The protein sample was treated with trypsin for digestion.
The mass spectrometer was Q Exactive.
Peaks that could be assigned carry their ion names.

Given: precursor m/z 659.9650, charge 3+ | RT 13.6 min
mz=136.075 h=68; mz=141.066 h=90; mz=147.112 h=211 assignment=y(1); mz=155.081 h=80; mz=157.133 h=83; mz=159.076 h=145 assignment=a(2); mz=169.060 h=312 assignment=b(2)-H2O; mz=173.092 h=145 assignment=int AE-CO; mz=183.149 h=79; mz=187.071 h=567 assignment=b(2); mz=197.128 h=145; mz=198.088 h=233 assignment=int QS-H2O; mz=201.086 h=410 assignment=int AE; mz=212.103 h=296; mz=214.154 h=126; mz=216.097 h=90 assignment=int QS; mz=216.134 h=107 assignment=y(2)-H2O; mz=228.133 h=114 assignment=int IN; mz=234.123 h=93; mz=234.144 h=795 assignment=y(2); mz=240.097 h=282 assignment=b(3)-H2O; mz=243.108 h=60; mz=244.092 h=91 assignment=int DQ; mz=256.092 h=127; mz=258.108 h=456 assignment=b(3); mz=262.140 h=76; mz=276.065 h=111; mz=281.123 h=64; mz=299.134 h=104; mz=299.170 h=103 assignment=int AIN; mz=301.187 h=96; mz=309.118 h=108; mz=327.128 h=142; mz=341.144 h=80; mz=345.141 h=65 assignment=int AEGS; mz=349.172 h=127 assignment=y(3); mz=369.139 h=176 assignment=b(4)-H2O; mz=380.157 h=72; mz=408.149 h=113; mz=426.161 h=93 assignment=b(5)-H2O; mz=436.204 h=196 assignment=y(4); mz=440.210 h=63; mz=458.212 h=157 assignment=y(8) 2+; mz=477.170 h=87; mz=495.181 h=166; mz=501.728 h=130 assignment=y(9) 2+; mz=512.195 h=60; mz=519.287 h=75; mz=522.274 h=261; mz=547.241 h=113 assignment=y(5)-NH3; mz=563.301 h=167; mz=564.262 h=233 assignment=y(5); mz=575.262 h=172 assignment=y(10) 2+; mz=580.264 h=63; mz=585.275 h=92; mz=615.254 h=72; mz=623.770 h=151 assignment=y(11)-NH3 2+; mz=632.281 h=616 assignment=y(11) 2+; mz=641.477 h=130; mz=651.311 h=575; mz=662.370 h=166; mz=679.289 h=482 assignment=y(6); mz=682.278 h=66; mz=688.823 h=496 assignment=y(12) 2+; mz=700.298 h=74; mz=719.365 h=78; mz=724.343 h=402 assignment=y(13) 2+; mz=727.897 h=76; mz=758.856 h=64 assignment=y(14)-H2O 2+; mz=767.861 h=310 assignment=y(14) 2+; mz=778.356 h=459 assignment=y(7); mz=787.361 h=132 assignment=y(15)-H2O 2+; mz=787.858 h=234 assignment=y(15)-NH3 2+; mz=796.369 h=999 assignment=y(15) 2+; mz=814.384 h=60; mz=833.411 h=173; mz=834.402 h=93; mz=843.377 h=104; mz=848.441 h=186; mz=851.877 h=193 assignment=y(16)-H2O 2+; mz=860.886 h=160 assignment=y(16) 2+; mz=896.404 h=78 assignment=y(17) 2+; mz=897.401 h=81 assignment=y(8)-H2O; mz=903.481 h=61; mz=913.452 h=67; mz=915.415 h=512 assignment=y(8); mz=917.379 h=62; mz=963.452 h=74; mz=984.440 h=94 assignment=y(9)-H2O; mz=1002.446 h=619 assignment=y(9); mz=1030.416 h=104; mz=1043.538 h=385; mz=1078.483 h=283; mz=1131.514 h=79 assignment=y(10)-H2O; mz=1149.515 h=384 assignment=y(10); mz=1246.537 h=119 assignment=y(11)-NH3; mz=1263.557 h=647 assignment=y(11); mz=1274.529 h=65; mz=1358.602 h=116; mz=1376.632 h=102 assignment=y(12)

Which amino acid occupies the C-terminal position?
Lysine, written K.

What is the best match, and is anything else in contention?
EGAEGSAINFSHVDQSDSK (confidence 99%)

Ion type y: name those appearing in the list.
y1, y2, y3, y4, y5, y6, y7, y8, y9, y10, y11, y12, y13, y14, y15, y16 and y17.

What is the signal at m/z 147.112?
What appears at m/z 147.112 is y(1), namely the last residue (K), charge 1+.